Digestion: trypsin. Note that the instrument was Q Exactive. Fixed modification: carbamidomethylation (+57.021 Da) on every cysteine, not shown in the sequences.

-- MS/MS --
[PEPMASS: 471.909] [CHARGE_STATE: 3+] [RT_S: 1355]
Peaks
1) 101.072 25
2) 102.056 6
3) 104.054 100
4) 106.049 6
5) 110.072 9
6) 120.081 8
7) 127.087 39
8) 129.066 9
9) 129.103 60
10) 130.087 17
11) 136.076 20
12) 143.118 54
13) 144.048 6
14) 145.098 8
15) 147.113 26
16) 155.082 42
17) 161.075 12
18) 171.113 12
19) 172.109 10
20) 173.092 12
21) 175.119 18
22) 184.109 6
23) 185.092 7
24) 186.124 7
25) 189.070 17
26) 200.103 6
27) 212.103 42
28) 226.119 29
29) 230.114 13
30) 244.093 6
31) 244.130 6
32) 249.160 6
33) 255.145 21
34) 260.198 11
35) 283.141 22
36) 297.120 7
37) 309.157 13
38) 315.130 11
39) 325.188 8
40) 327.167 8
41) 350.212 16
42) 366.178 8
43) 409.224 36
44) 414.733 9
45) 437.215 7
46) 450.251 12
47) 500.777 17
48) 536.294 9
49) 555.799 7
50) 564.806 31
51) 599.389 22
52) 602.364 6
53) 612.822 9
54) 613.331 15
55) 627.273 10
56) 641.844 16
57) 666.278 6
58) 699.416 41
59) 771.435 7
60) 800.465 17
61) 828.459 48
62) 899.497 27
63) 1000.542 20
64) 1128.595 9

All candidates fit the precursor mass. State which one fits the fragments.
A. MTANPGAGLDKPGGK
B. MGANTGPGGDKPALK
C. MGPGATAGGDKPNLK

Candidate C.

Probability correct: 0.99
Fragment assignments: 147.11 [y(1)]; 260.20 [y(2)]; 599.39 [y(5)]; 771.44 [y(7)]; 828.46 [y(8)]; 414.73 [y(8) 2+]; 899.50 [y(9)]; 450.25 [y(9) 2+]; 1000.54 [y(10)]; 500.78 [y(10) 2+]; 536.29 [y(11) 2+]; 1128.60 [y(12)]; 564.81 [y(12) 2+]; 613.33 [y(13) 2+]; 409.22 [y(13) 3+]; 641.84 [y(14) 2+]; 189.07 [b(2)]; 129.10 [y(1)-H2O]; 130.09 [y(1)-NH3]; 555.80 [y(12)-H2O 2+]; 161.08 [a(2)]; 212.10 [internal-GPG]; 226.12 [internal-PGA]; 230.11 [internal-GAT]; 244.13 [internal-ATA]; 283.14 [internal-GPGA]; 325.19 [internal-PNL]; 327.17 [internal-PGAT]; 104.05 [immonium M]